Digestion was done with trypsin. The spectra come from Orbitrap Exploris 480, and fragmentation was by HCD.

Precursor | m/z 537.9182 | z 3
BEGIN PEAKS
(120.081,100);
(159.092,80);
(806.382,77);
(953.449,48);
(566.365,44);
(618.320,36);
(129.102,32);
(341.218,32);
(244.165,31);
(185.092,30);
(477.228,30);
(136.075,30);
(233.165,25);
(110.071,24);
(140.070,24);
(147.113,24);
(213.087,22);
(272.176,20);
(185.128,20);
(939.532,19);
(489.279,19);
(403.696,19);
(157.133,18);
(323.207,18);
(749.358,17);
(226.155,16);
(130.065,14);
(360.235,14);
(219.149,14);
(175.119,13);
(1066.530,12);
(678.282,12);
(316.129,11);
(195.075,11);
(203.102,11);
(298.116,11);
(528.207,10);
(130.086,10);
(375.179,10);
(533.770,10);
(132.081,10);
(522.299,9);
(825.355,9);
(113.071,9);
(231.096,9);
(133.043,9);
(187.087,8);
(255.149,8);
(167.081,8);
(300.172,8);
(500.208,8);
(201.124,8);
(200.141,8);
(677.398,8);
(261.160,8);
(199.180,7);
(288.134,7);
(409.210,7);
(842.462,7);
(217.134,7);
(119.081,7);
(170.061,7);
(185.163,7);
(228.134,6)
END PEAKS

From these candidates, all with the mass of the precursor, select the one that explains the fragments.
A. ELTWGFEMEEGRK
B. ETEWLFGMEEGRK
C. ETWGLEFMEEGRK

Answer: B
Count of matched b and y ions: 6 for A, 12 for B and 7 for C.

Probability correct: 99%
Peaks accounted for:
- F immonium, 120.081
- y1-H2O+, 129.102
- y1-NH3+, 130.086
- y1+, 147.113
- W immonium, 159.092
- a2+, 203.102
- b2-H2O+, 213.087
- b2+, 231.096
- LF-CO internal, 233.165
- LF internal, 261.160
- WL-CO internal, 272.176
- EW-CO internal, 288.134
- EW-H2O internal, 298.116
- WL internal, 300.172
- EW internal, 316.129
- y3+, 360.235
- y6++, 375.179
- y7++, 403.696
- y8++, 477.228
- y4+, 489.279
- b4-H2O+, 528.207
- y9++, 533.770
- y5+, 618.320
- y6+, 749.358
- y8+, 953.449
- y9+, 1066.530